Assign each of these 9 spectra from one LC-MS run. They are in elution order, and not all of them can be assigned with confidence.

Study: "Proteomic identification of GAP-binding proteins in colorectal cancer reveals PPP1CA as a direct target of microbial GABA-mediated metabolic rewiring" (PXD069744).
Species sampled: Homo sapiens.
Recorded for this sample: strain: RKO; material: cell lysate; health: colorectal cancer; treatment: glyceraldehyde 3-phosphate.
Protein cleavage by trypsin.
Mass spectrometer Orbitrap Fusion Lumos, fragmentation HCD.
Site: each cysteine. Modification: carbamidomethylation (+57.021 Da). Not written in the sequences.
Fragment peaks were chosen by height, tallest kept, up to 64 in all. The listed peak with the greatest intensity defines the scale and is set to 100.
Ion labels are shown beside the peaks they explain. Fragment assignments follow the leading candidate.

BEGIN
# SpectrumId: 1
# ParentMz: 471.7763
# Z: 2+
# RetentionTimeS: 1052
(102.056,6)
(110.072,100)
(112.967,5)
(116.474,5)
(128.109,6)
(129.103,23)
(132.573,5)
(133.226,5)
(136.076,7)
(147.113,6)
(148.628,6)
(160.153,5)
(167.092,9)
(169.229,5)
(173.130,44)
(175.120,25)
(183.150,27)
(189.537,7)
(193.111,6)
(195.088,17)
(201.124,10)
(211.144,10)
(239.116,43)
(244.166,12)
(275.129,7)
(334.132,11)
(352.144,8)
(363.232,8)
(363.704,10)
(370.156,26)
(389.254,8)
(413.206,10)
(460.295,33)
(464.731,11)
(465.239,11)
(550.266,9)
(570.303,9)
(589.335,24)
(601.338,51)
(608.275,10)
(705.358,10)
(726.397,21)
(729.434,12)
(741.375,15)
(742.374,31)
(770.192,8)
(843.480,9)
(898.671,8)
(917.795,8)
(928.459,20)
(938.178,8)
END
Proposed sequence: no reliable match

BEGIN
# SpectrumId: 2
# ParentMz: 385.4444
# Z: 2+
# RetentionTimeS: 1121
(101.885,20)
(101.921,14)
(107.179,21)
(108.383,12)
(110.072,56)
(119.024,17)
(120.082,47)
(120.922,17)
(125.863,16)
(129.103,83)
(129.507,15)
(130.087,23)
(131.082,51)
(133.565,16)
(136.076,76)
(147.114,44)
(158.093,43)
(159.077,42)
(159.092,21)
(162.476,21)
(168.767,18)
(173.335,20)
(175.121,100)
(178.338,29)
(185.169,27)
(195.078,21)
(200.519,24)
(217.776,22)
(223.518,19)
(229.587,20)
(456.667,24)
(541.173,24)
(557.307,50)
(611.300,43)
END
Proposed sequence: none found

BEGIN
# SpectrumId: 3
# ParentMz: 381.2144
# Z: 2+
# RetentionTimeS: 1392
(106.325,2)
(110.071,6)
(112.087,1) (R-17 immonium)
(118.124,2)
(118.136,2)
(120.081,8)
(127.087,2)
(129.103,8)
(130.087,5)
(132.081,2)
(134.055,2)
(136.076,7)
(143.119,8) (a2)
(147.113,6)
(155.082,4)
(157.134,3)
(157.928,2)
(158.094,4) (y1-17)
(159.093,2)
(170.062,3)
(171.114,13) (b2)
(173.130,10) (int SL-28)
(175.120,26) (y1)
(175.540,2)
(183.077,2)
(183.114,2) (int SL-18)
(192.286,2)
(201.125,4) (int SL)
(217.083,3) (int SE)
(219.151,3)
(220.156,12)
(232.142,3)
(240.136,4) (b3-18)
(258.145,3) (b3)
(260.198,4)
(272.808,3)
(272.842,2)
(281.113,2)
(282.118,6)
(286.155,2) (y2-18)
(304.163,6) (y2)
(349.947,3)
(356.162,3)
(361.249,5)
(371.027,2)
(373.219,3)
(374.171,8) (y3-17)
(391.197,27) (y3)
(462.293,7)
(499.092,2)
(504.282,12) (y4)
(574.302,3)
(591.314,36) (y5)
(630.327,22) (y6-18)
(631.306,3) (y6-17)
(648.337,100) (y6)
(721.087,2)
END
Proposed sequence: LGSLSER
Confidence: very high, 99%
Explained intensity: 69%
Bonds covered: 6 of 6
Taxon: Homo sapiens

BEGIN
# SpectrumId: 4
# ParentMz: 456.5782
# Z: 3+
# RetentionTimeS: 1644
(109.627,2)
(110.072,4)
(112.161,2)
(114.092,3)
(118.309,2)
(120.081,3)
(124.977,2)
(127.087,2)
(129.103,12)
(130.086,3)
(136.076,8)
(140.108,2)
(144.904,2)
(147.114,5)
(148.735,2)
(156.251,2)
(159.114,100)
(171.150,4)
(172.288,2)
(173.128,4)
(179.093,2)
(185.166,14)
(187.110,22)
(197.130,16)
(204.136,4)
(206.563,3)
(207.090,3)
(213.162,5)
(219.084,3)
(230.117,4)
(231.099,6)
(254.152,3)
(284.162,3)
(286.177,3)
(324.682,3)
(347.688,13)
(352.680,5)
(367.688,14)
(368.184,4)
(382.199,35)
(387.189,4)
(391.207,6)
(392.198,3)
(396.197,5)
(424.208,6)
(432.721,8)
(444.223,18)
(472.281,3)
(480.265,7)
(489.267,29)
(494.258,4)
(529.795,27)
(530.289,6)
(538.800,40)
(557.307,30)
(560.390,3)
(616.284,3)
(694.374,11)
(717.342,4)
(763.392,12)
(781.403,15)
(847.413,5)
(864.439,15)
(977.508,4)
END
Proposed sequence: no confident match

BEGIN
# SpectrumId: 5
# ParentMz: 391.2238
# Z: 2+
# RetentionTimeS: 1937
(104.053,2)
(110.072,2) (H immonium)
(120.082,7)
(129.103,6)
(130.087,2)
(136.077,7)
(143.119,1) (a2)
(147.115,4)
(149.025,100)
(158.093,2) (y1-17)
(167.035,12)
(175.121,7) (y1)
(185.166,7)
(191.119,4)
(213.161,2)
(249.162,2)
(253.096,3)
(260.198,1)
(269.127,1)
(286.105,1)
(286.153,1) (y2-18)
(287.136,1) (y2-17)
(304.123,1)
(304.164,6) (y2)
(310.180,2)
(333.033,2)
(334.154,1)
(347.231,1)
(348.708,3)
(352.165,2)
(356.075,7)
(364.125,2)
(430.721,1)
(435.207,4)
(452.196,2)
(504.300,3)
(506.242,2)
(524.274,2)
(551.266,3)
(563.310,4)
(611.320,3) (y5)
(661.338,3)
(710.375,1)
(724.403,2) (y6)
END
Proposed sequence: GLVHAER
Confidence: high, 90%
Explained intensity: 11%
Bonds covered: 4 of 6
Taxon: Homo sapiens

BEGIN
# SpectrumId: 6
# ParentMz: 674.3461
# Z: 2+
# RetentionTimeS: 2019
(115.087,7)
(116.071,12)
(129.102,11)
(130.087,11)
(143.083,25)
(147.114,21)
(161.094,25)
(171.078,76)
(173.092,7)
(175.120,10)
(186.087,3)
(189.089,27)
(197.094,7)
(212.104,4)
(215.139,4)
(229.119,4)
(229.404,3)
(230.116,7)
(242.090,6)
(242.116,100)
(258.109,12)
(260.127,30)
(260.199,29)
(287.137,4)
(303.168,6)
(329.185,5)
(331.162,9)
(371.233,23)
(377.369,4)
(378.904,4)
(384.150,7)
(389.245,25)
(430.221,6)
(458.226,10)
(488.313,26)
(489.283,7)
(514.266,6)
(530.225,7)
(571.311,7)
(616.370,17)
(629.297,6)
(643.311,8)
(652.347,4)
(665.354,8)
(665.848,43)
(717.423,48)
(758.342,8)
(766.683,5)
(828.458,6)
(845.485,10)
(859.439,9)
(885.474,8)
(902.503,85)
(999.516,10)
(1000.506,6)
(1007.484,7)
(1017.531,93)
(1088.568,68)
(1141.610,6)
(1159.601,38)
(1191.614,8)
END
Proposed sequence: no peptide assigned

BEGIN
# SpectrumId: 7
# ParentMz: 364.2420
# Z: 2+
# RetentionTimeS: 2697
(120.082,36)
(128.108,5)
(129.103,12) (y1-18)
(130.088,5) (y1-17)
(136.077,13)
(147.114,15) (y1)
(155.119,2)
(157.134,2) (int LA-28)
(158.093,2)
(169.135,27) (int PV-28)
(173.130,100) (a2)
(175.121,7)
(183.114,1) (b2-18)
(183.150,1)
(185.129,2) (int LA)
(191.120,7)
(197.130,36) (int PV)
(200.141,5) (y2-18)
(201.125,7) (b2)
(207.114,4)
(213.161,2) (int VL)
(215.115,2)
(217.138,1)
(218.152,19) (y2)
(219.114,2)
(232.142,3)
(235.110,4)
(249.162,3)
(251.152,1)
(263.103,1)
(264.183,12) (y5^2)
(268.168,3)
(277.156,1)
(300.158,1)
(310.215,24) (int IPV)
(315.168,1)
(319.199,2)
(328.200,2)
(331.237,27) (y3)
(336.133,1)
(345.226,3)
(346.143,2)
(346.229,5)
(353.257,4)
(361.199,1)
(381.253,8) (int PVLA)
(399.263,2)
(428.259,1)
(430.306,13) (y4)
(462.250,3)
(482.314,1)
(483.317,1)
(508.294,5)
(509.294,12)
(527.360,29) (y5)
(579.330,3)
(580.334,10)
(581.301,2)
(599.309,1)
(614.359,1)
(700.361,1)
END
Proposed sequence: SIPVLAK
Confidence: moderate, 80%

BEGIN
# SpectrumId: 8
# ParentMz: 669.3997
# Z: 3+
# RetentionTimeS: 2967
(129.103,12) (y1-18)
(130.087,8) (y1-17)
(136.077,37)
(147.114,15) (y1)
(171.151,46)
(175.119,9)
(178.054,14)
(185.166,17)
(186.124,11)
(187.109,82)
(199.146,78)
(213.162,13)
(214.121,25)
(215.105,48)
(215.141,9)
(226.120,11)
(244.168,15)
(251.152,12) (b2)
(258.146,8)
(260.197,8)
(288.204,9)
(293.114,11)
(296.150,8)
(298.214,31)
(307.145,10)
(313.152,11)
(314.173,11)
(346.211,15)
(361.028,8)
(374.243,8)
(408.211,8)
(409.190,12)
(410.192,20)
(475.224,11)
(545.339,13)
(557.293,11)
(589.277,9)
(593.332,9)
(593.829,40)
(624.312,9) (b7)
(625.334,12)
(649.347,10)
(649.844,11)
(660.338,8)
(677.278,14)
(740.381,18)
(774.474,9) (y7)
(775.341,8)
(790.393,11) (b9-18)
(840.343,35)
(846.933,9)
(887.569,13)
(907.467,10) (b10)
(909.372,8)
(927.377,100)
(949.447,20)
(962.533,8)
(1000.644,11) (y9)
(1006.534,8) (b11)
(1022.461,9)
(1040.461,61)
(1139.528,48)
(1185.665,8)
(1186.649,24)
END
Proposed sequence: HLAGSASPSVVLITKPTTVK
Confidence: high, 90%
Explained intensity: 9%
Bonds covered: 6 of 19
Taxon: Homo sapiens

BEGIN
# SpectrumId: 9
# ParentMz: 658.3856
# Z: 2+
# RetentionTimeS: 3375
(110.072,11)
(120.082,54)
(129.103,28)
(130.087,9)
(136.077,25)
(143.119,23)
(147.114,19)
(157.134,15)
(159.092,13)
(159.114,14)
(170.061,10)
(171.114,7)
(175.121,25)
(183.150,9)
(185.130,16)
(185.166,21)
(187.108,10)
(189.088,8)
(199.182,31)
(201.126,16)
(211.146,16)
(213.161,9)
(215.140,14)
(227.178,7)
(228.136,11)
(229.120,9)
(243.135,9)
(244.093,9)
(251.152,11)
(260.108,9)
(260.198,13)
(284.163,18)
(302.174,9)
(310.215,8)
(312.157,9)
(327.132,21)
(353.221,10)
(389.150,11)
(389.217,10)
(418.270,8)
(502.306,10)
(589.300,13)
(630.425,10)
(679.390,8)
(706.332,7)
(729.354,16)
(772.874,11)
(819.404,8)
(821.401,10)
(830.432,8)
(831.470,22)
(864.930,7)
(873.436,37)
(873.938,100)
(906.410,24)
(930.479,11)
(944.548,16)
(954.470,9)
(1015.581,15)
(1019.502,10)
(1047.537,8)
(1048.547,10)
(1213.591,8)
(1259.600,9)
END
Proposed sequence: no peptide assigned